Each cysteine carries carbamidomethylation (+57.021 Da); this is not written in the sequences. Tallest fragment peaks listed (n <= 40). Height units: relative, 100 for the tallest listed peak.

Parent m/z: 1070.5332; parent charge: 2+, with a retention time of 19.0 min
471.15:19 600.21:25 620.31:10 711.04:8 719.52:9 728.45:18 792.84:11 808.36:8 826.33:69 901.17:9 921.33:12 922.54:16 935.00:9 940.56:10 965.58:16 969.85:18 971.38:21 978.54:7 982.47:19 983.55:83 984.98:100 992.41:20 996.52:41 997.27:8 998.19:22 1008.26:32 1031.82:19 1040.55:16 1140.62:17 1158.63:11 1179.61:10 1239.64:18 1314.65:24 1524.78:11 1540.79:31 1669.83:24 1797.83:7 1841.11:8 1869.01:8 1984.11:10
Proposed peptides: {"LANKEESEKERPEEQAPR": "99%"}
Calculated mass: 2139.0556 Da; Precursor error: -1.8 ppm; Bond coverage: 12 of 17; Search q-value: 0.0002; Source protein: Ryanodine receptor 2 (Ryr2, E9Q401); Residues: 4214-4231; Taxon: Mus musculus; Order taken from the database: L1-A2, K4-E5, S7-E8, K9-E10, P12-E13
Annotated peaks: y4+ = 471.15 | y5+ = 600.21 | y10++ = 620.31 | y12-H2O++ = 719.52 | y12++ = 728.45 | y13++ = 792.84 | y7-H2O+ = 808.36 | y7+ = 826.33 | y15++ = 921.33 | b16++ = 935.00 | y16++ = 978.54 | y8+ = 982.47 | b17++ = 983.55 | b10-H2O+ = 1140.62 | b10+ = 1158.63 | y10+ = 1239.64 | b11+ = 1314.65 | b13+ = 1540.79 | b14+ = 1669.83 | b15+ = 1797.83 | b16+ = 1869.01

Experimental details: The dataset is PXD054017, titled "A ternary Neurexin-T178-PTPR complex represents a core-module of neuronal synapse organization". The study covers Mus musculus and Rattus norvegicus. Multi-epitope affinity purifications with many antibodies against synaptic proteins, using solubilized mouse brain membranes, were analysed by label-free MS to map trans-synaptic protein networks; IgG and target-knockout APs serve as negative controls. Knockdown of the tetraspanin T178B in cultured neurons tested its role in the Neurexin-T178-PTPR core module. Experimental condition: material: brain membrane fraction; treatment: affinity purification with anti-GBRG2; method: Orbitrap Elite, CID top10. Enzymatic digestion was performed using trypsin. Fragments were measured at unit resolution, so match them within 0.5 m/z.